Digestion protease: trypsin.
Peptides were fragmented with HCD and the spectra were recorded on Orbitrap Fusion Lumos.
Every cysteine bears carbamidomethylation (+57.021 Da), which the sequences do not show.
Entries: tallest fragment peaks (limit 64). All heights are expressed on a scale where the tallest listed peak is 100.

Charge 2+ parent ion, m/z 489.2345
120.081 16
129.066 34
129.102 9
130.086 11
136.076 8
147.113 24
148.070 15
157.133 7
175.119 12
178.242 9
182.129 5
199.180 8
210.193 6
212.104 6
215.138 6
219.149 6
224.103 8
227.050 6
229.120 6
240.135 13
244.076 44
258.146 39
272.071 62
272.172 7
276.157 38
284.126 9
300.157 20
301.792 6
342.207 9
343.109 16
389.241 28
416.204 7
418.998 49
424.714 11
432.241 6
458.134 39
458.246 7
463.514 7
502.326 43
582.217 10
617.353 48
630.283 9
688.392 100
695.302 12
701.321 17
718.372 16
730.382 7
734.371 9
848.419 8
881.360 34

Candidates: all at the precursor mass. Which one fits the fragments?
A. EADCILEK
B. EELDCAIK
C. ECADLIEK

C (ECADLIEK).

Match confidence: 99%
Peak assignments:
ion	m/z
y1-18	129.102
y1-17	130.086
y1	147.113
int. DL	229.120
y2-18	258.146
b2-18	272.071
y2	276.157
int. ADL	300.157
b3-18	343.109
y3	389.241
y7-17^2	416.204
y7^2	424.714
b4-18	458.134
y4	502.326
y5	617.353
y6	688.392
y7	848.419